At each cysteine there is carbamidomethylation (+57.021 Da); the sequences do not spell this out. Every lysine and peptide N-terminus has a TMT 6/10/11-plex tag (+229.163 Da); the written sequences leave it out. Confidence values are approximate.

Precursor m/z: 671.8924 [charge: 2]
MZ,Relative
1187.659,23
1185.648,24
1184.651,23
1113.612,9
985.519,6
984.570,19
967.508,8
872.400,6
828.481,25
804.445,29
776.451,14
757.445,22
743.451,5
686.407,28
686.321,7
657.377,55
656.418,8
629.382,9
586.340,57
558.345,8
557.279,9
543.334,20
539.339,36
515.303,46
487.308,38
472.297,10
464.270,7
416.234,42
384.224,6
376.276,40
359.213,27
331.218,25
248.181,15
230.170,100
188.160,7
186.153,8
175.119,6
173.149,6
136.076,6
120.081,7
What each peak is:
376.28 y1+
539.34 y2+
686.41 y3+
757.45 y4+
828.48 y5+
984.57 y7+
359.21 b1+
416.23 b2+
515.30 b3+
586.34 b4+
657.38 b5+
804.45 b6+
967.51 b7+
331.22 a1+
487.31 a3+
558.35 a4+
629.38 a5+
776.45 a6+
120.08 Imm-F
136.08 Imm-Y
230.17 cleaved tag
Proposed sequence: EGVAAFYK (confident)
Molecular formula: C58[13C]8H101N11[15N]2O16; Error: +0.3 ppm; Share of listed intensity explained: 76%; Protein: Mitochondrial adenyl nucleotide antiporter SLC25A25 (Slc25a25, Q8K3P6); Position in protein: 330-337; Protein's organism: Rattus norvegicus

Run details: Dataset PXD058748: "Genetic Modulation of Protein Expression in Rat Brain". This one is from Rattus norvegicus. Conditions of this sample: material: whole brain. Protease: trypsin. The measurements used Orbitrap Fusion as the mass spectrometer and HCD for fragmentation.